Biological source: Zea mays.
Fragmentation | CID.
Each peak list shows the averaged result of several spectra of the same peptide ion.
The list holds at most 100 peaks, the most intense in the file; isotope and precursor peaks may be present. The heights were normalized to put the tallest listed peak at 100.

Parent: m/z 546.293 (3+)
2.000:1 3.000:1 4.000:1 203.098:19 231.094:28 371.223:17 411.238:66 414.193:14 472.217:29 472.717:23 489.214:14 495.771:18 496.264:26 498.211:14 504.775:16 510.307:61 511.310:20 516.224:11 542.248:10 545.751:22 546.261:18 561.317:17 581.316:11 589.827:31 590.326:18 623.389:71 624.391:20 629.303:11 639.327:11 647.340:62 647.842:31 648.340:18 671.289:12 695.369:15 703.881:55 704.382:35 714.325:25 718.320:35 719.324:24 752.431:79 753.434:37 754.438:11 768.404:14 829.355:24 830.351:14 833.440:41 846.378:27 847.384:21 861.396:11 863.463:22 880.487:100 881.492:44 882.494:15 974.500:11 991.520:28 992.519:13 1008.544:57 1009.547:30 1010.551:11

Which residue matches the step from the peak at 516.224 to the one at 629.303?
Difference 113.079, in line with leucine or isoleucine (L/I) (residue mass 113.084).

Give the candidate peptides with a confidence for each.
TEIDGLQQELVHVR [0.99]

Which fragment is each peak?
411.238: y3 | 510.307: y4 | 623.389: y5 | 752.431: y6 | 880.487: y7 | 1008.544: y8 | 504.775: y8++ | 561.317: y9++ | 589.827: y10++ | 647.340: y11++ | 703.881: y12++ | 768.404: y13++ | 231.094: b2 | 516.224: b5 | 629.303: b6 | 863.463: y7-NH3 | 991.520: y8-NH3 | 495.771: y8-H2O++ | 496.264: y8-NH3++ | 581.316: y10-NH3++ | 695.369: y12-NH3++ | 498.211: b5-H2O | 203.098: a2 | 414.193: DGLQ internal | 511.310: y4 iso1 | 590.326: y10++ iso1 | 624.391: y5 iso1 | 647.842: y11++ iso1 | 648.340: y11++ iso2 | 704.382: y12++ iso1 | 753.434: y6 iso1 | 754.438: y6 iso2 | 881.492: y7 iso1 | 882.494: y7 iso2 | 992.519: y8-NH3 iso1 | 1009.547: y8 iso1 | 1010.551: y8 iso2

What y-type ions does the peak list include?
y3, y4, y5, y6, y7, y8, y9, y10, y11, y12 and y13.

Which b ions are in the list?
b2, b5 and b6.